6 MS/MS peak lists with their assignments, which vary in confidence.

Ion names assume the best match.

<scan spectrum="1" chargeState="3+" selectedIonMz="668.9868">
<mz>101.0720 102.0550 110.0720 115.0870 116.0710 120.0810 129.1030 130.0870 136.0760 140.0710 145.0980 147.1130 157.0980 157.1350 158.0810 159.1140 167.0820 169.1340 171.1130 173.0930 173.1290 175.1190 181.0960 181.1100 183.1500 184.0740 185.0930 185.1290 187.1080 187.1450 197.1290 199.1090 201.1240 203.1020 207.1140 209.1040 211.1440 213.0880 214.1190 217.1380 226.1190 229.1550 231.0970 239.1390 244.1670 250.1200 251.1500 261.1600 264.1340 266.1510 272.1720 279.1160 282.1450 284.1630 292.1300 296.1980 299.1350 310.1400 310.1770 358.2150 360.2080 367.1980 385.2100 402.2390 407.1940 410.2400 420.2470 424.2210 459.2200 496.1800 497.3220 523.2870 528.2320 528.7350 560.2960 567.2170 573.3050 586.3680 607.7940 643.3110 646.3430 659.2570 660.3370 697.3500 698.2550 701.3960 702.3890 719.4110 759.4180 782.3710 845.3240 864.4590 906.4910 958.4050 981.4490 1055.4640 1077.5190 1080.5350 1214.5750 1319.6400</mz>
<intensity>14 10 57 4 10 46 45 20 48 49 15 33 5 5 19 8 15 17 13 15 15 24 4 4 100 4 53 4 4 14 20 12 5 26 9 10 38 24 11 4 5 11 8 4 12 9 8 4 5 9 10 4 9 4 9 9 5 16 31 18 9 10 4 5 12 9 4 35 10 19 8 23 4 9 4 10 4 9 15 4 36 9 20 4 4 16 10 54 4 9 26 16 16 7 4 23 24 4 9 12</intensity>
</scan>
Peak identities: imm(H) at 110.0720; y6 at 719.4110; imm(Y) at 136.0760; imm(F) at 120.0810; y1-H2O at 129.1030; y3 at 424.2210; y1 at 147.1130; y2 at 310.1770; a2 at 203.1020; y10 at 1077.5190; b2-H2O at 213.0880; y4 at 523.2870; y1-NH3 at 130.0870; int. PIF at 358.2150; b3-H2O at 310.1400; y11++ at 607.7940; y3-NH3 at 407.1940; a1 at 102.0550; y6-NH3 at 702.3890; int. PVVN at 410.2400; int. PVV at 296.1980; y6++ at 360.2080; y11 at 1214.5750; y14++ at 782.3710; b2 at 231.0970; y12++ at 643.3110; int. PVVNY at 573.3050; int. PIFMAH at 697.3500
Proposed peptide: ETPIFMAHGDADPVVNYK picked at isotope +1
Assignment confidence: 99%
Other possibilities: -
Formula: C90H134N22O28S; Protein match: Acyl-protein thioesterase 1 (B2J23.070, Q9HFJ5)

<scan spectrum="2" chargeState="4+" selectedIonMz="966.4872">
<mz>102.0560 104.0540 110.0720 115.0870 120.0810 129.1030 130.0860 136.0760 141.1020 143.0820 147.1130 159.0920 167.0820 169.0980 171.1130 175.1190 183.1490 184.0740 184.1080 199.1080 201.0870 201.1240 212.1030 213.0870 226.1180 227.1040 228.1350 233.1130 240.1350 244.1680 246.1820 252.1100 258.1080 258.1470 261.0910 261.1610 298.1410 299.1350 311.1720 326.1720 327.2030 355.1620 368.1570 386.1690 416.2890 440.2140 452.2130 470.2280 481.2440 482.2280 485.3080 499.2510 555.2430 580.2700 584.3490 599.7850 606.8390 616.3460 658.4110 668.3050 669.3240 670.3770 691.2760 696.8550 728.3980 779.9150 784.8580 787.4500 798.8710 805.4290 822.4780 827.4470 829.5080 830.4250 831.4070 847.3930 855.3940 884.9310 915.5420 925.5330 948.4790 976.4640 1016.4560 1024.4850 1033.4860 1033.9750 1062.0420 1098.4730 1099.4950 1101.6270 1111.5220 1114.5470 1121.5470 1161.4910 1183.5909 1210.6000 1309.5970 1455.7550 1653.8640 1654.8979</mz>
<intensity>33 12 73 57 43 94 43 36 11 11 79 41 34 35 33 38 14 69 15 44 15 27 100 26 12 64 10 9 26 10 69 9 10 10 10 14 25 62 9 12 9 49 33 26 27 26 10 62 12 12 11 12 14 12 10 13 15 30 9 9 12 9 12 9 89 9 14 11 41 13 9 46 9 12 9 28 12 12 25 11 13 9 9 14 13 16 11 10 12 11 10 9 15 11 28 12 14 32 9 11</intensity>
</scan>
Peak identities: y1-H2O at 129.1030; y12++ at 728.3980; y1 at 147.1130; imm(H) at 110.0720; y2 at 246.1820; int. PNS at 299.1350; a2 at 115.0870; int. PEQ at 355.1620; y14++ at 827.4470; y1-NH3 at 130.0860; imm(F) at 120.0810; imm(W) at 159.0920; imm(E) at 102.0560; y4 at 416.2890; b3 at 240.1350; int. PNSS at 386.1690; y8 at 915.5420; y10-NH3++ at 606.8390; int. PNSSI at 499.2510; b16+++ at 580.2700; b2 at 143.0820; y19++ at 1062.0420; y7 at 787.4500; y9 at 1101.6270; int. TGV at 258.1470; y6 at 658.4110; y14 at 1653.8640
Proposed peptide: AAPNSSIFLFHAC[Carbamidomethyl]AHNPTGVDPTPEQWKEIEAVVK picked at isotope +2
Assignment confidence: 70%
Other possibilities: AAPN[Deamidated]SSIFLFHAC[Carbamidomethyl]AHNPTGVDPTPEQWKEIEAVVK picked at isotope +1 [15%]; AAPNSSIFLFHAC[Carbamidomethyl]AHN[Deamidated]PTGVDPTPEQWKEIEAVVK picked at isotope +1 [5%]
Protein match: Aspartate aminotransferase (NCU08411, V5IQA2)

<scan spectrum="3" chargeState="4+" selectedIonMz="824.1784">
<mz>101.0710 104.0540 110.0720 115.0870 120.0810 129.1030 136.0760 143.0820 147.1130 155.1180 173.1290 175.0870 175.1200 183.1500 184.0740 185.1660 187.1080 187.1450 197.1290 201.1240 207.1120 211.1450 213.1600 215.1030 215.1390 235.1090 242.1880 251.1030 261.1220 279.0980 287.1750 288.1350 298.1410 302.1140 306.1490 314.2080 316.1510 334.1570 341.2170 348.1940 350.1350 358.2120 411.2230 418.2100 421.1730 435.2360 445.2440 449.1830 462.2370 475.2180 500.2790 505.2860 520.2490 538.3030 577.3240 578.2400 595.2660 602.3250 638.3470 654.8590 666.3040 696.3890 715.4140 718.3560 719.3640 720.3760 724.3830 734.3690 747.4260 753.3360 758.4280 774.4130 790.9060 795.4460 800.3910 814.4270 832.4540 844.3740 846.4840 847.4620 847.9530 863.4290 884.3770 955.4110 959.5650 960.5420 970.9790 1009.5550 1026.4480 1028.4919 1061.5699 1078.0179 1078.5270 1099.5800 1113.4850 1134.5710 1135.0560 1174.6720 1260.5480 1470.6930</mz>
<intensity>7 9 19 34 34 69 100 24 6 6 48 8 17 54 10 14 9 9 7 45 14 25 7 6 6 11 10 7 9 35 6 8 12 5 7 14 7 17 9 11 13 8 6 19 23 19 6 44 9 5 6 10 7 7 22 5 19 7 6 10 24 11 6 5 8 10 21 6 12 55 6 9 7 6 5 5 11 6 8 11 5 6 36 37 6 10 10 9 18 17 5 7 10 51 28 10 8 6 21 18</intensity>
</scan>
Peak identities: imm(Y) at 136.0760; y6 at 753.3360; y8 at 955.4110; y7 at 884.3770; imm(F) at 120.0810; a2 at 115.0870; y10 at 1113.4850; b2 at 143.0820; y5 at 666.3040; b4 at 421.1730; y11 at 1260.5480; y3 at 435.2360; imm(H) at 110.0720; y4 at 595.2660; y3-NH3 at 418.2100; y13 at 1470.6930; y9 at 1026.4480; y1 at 175.1200; int. VTL at 314.2080; int. AYD at 350.1350; y4++ at 298.1410; int. SFL at 348.1940; b15++ at 847.4620; imm(M) at 104.0540; int. PHHSFL at 719.3640; int. PIF at 358.2120; b3-H2O at 288.1350; b14++ at 790.9060; b3 at 306.1490; int. DVT at 316.1510; b5 at 520.2490; b7 at 734.3690; int. PIFS at 445.2440; y4-NH3 at 578.2400
Proposed peptide: AAYDVTLKPHHSFLIKPIFSAAMSAC[Carbamidomethyl]PYR picked at isotope +2
Assignment confidence: 99%
Other possibilities: -
Formula: C152H231N39O39S2; Protein match: Glycolipid transfer protein HET-C2 (NCU07947, Q7S937)

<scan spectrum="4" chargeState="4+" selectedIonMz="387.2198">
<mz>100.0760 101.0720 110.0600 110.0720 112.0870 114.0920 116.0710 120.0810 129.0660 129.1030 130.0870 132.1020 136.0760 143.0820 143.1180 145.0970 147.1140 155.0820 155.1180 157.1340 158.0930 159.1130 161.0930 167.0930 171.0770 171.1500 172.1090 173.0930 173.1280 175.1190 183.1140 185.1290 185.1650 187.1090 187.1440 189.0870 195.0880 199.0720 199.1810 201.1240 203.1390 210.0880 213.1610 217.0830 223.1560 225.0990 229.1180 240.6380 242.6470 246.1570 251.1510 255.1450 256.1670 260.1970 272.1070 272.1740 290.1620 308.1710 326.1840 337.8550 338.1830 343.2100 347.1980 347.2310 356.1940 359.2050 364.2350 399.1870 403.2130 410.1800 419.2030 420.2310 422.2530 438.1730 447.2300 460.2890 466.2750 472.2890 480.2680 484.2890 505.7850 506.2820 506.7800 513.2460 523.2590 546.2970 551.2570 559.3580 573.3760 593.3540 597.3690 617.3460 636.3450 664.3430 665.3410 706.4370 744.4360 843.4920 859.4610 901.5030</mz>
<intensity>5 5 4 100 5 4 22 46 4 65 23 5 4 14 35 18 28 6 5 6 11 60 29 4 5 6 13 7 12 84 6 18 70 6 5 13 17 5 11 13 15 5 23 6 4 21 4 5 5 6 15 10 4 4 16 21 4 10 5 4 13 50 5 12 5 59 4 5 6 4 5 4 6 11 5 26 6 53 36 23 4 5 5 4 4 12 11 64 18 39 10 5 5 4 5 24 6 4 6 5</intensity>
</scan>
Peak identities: imm(H) at 110.0720; y1 at 175.1190; y3 at 343.2100; y5 at 593.3540; y4 at 480.2680; a2 at 161.0930; y6 at 706.4370; b2 at 189.0870; y3++ at 172.1090; int. DQGH at 438.1730; y1-NH3 at 158.0930; int. GHL at 308.1710; y2 at 246.1570; y7++ at 422.2530; y3-NH3 at 326.1840; b2-H2O at 171.0770; imm(R-NH3) at 112.0870; y9-NH3++ isotope at 506.7800; y9-NH3++ at 506.2820; y4++ at 240.6380; imm(Q) at 101.0720; int. HLI at 364.2350; y7 at 843.4920
Proposed peptide: TSVLDQGHLIHPAR picked at isotope +2
Assignment confidence: 90%
Other possibilities: -
Formula: C67H110N22O20; Protein match: 3-oxoacyl-(Acyl-carrier-protein) reductase (NCU04592, Q1K625)

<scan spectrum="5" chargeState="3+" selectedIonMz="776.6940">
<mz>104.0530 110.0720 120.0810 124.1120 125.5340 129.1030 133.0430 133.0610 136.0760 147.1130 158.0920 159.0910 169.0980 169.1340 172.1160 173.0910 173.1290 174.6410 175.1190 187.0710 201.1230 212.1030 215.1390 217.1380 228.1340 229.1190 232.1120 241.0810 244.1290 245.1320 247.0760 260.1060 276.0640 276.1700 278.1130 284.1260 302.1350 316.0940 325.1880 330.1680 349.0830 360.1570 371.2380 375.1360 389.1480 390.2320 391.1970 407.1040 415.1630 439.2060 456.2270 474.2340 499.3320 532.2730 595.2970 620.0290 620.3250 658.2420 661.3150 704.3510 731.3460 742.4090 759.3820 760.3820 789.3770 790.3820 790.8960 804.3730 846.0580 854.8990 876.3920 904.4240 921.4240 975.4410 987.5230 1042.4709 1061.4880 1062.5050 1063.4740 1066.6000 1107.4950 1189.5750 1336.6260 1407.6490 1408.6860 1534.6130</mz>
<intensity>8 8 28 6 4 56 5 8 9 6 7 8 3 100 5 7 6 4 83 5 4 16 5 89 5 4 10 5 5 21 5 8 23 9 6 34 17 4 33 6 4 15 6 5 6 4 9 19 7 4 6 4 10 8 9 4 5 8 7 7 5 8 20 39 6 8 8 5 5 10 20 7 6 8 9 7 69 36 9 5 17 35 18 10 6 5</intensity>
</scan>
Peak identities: a2 at 217.1380; y1 at 175.1190; y9 at 1061.4880; y10 at 1189.5750; int. ETA-H2O at 284.1260; imm(F) at 120.0810; b2 at 245.1320; y7 at 876.3920; int. MDC[Carbamidomethyl] at 407.1040; y11 at 1336.6260; y19++ at 1107.4950; int. ETA at 302.1350; b3 at 360.1570; y15++ at 854.8990; y10++ at 595.2970; int. TAAF at 391.1970; imm(M) at 104.0530; y17-H2O++ at 975.4410; y4 at 532.2730; y14++ at 790.3820; y1-NH3 at 158.0920; y5 at 661.3150; y12++ at 704.3510; int. C[Carbamidomethyl]VE at 389.1480; y6 at 789.3770; int. VET at 330.1680; imm(C(cam)) at 133.0430; int. DC[Carbamidomethyl]V at 375.1360; int. TAA at 244.1290; y13-NH3++ at 731.3460
Proposed peptide: IMDC[Carbamidomethyl]VETAAFKGQSQEEIDR picked at isotope +1
Assignment confidence: 99%
Other possibilities: -
Formula: C96H155N27O36S2; Protein match: NADH:ubiquinone reductase (non-electrogenic) (nde-2, Q7S2Y9)

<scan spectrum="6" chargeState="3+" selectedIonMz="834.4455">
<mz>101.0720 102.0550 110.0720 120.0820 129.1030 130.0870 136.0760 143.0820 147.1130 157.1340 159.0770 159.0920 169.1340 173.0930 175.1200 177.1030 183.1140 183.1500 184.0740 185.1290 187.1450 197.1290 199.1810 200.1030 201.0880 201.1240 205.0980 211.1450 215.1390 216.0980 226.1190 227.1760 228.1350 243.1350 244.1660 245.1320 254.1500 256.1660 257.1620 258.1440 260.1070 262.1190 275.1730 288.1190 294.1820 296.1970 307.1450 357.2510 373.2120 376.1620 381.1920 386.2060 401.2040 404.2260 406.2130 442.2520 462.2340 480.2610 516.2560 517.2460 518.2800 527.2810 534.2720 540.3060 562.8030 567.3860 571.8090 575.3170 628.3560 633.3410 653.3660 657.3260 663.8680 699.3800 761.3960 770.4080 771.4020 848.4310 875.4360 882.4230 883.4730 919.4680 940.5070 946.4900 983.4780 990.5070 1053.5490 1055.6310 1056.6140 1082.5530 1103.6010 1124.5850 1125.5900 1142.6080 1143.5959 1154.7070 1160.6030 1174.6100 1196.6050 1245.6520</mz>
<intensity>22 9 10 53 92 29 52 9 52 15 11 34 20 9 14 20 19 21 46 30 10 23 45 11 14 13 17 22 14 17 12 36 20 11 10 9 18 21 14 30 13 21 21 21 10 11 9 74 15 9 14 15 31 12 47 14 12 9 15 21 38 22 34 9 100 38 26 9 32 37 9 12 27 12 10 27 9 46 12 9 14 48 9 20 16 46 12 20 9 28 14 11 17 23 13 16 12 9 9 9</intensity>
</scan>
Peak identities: y1-H2O at 129.1030; y1 at 147.1130; y8 at 919.4680; y3 at 406.2130; y7 at 848.4310; y9 at 990.5070; a2 at 199.1810; y5 at 633.3410; b2 at 227.1760; y4 at 534.2720; y2-NH3 at 258.1440; y1-NH3 at 130.0870; b7 at 770.4080; b11 at 1142.6080; imm(Q) at 101.0720; int. ALA at 256.1660; y2 at 275.1730; y4-NH3 at 517.2460; b11-NH3 at 1125.5900; int. ASQV at 386.2060; int. LSTA at 373.2120; y2-H2O at 257.1620; y6 at 761.3960; imm(E) at 102.0550
Proposed peptide: LIAQNTELSTALAALAASQVQMQK picked at isotope +1
Assignment confidence: 99%
Other possibilities: -
Formula: C107H186N30O36S; Protein match: EDC4-like protein pdc1 beta-propeller domain-containing protein (NCU05375, V5IPU5)

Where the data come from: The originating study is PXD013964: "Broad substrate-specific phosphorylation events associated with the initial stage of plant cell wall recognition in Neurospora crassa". Sample organism: Neurospora crassa. Sample details: strain: FGSC 2489; genotype: wild type; medium: Vogel's salts, pre-grown on 2% sucrose; treatment: D-xylose; dose: 2 mM; time: 2 minute. Digestion was done with trypsin. The experiment used Q Exactive as its mass spectrometer.